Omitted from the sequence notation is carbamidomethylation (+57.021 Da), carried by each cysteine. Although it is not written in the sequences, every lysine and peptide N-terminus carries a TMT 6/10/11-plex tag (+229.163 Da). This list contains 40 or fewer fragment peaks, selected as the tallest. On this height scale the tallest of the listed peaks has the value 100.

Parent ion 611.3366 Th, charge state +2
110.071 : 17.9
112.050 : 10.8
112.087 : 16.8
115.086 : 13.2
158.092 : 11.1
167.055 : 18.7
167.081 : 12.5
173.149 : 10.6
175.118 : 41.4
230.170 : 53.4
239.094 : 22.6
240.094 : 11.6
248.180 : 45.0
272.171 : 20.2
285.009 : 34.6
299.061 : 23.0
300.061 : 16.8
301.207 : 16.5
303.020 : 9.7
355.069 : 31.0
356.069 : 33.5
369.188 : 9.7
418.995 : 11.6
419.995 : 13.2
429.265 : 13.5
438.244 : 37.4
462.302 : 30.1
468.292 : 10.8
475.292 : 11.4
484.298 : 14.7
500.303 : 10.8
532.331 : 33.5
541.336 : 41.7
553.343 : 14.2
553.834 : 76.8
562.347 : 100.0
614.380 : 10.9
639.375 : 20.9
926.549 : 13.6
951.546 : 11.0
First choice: AQARPLT[Phospho]R - 99%
Calculated monoisotopic mass: 1220.6594 Da
Error: -0.6 ppm
Intensity explained: 32%
From protein: Pleckstrin homology-like domain family B member 2 (PHLDB2, Q86SQ0)
Protein positions: 1104-1111
Taxon: Homo sapiens
Observed mass: 1220.659 Da
Peak labels:
110.071 : 17.9 = unassigned
112.050 : 10.8 = unassigned
112.087 : 16.8 = imm(R-17)
115.086 : 13.2 = unassigned
158.092 : 11.1 = y1-17
167.055 : 18.7 = unassigned
167.081 : 12.5 = unassigned
173.149 : 10.6 = unassigned
175.118 : 41.4 = y1
230.170 : 53.4 = intact tag
239.094 : 22.6 = unassigned
240.094 : 11.6 = unassigned
248.180 : 45.0 = unassigned
272.171 : 20.2 = unassigned
285.009 : 34.6 = unassigned
299.061 : 23.0 = unassigned
300.061 : 16.8 = unassigned
301.207 : 16.5 = b1
303.020 : 9.7 = unassigned
355.069 : 31.0 = unassigned
356.069 : 33.5 = unassigned
369.188 : 9.7 = unassigned
418.995 : 11.6 = unassigned
419.995 : 13.2 = unassigned
429.265 : 13.5 = b2
438.244 : 37.4 = unassigned
462.302 : 30.1 = unassigned
468.292 : 10.8 = y4-98
475.292 : 11.4 = b7-98^2+
484.298 : 14.7 = unassigned
500.303 : 10.8 = b3
532.331 : 33.5 = unassigned
541.336 : 41.7 = unassigned
553.343 : 14.2 = unassigned
553.834 : 76.8 = unassigned
562.347 : 100.0 = p-98^2+
614.380 : 10.9 = unassigned
639.375 : 20.9 = b4-17
926.549 : 13.6 = unassigned
951.546 : 11.0 = unassigned

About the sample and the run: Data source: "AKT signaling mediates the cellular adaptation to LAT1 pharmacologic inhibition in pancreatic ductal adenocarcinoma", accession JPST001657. organism=Homo sapiens. Enzyme: trypsin. The spectra were recorded on Q Exactive.